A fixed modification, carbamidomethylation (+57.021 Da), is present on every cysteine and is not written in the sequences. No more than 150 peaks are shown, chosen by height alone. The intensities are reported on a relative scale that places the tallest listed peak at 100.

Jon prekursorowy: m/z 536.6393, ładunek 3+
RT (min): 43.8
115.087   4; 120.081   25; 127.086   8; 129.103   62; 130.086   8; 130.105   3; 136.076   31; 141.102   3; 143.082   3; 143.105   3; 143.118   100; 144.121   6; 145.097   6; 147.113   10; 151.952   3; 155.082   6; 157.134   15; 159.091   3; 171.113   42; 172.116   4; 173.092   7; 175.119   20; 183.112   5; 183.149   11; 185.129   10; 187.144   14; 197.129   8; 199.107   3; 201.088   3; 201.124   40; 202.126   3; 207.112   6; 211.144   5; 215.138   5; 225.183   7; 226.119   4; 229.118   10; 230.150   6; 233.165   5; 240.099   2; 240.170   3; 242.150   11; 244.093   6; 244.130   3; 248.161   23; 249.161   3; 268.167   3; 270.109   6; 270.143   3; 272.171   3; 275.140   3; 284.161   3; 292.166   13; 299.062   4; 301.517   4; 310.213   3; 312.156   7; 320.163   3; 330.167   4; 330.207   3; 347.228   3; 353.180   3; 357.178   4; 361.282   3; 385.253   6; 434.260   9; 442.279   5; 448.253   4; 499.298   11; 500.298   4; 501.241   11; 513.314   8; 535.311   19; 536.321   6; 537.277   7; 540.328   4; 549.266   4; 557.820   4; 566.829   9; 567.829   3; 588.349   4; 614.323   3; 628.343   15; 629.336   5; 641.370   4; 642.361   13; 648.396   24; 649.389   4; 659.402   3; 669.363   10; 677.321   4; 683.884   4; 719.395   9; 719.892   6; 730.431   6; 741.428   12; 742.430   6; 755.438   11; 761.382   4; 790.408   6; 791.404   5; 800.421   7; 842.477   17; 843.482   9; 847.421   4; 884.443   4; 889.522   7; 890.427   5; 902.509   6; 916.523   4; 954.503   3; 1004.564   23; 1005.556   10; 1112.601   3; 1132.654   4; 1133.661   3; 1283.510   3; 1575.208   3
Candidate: GLAAYKDQILTSVTK
Match confidence: 99%
Formula: C72H122N18O23
Calculated monoisotopic mass: 1606.8930 Da
Observed mass: 1606.896 Da
Order not shown by the fragments: G1-L2, A4-Y5, L10-T11
Identified fragments: {"147.113": "y1 +K", "248.161": "y2 +T", "347.228": "y3 +V", "434.260": "y4 +S", "648.396": "y6 +LT", "889.522": "y8 +QI", "1004.564": "y9 +D", "1132.654": "y10 +K", "566.829": "y10++", "683.884": "y12++ +AY", "719.395": "y13++ +A", "171.113": "b2 +GL", "242.150": "b3 +A", "847.421": "b8", "129.103": "y1-H2O", "130.086": "y1-NH3", "230.150": "y2-H2O", "330.207": "y3-NH3", "557.820": "y10-H2O++", "143.118": "a2", "357.178": "int DQI", "136.076": "imm(Y)", "130.105": "y1-H2O isotope", "144.121": "a2 isotope", "172.116": "b2 isotope", "719.892": "y13++ isotope", "1133.661": "y10 isotope"}
Apparently also in the isolation window: DLTLENPIR, 2+, precursor 535.80. Ions: y1 175.119, b2 229.118, b3 330.167, y3 385.253, y4 499.298, y5 628.343, y6 741.428, y7 842.477

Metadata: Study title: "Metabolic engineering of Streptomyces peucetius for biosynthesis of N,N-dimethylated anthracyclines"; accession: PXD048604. The origin of the sample is Streptomyces peucetius subsp. caesius. The digesting enzyme was trypsin. These are HCD spectra acquired on Q Exactive HF.